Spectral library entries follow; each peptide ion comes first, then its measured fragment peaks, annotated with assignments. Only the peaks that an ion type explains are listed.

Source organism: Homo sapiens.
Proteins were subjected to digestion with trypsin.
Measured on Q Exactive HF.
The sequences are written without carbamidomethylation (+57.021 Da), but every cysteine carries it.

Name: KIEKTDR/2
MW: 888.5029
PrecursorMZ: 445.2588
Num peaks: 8
175.119 716 y1
240.134 90 int EK-H2O
258.145 84 int EK
391.194 91 y3
436.746 153 prec-NH3++
519.290 396 y4
648.330 999 y5
761.413 748 y6
Confidence in the match: firm

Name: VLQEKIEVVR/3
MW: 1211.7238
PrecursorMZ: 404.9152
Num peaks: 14
129.112 83 imm. R
175.119 608 y1
185.166 658 a2
213.160 155 b2
372.242 129 y6++
373.255 119 y3
491.786 999 y8-H2O++
492.280 771 y8-NH3++
502.297 559 y4
557.335 112 y9++
615.381 592 y5
743.478 221 y6
840.476 94 b7
872.520 166 y7
Confidence in the match: firm

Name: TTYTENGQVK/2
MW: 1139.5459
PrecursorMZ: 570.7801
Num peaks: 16
101.071 89 imm. Q
129.103 601 y1-H2O
130.087 994 y1-NH3
136.076 999 imm. Y
147.112 572 y1
175.107 615 a2
185.092 134 b2-H2O
203.103 352 b2
237.124 296 int TY-CO
265.120 75 int TY
431.262 107 y4
460.728 88 y8-H2O++
545.303 135 y5
674.342 251 y6
775.395 601 y7
938.460 630 y8
Confidence in the match: firm

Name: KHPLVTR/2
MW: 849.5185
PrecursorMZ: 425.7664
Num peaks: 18
110.072 326 imm. H
175.119 112 y1
183.150 14 int PL-CO
201.123 15 int VT
211.144 67 int PL
248.149 31 b2-H2O
249.135 25 b2-NH3
259.140 17 y2-NH3
266.161 76 b2
293.189 81 y5++
310.212 19 int PLV
352.712 69 y6-H2O++
361.719 106 y6++
375.233 31 y3
488.318 26 y4
568.339 21 y5-NH3
585.372 999 y5
722.435 16 y6
Confidence in the match: firm